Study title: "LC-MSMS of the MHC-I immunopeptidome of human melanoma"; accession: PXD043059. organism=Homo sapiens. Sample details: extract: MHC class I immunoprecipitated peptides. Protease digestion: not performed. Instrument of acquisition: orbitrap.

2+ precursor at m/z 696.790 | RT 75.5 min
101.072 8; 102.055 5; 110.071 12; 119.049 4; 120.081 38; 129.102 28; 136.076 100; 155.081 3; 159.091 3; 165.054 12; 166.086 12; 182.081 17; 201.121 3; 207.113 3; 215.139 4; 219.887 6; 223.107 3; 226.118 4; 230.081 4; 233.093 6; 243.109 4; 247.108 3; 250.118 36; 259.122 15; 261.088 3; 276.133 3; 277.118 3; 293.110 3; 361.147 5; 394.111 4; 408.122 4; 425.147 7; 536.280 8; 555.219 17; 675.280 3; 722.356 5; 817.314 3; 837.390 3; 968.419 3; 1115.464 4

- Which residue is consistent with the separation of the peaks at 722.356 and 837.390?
  Observed difference: 115.034. Matching residue: aspartate (D). Residue mass: 115.027.

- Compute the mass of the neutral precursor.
  1391.565 Da, obtained as 2 × (m/z − 1.00728).

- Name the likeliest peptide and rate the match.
  NYM(ox)MDWKNQF (0.99)

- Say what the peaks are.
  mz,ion
101.072,imm. Q
120.081,imm. F
136.076,imm. Y
159.091,imm. W
166.086,y1
243.109,internal NQ
250.118,a2
261.088,b2-NH3
276.133,y2-H2O
277.118,y2-NH3
361.147,b3-CH4SO
394.111,internal M(ox)MD
408.122,b3-NH3
425.147,b3
536.280,y4
722.356,y5
837.390,y6
968.419,y7
1115.464,y8

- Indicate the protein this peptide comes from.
  Cholinesterase (BCHE, P06276), residues 580 to 589.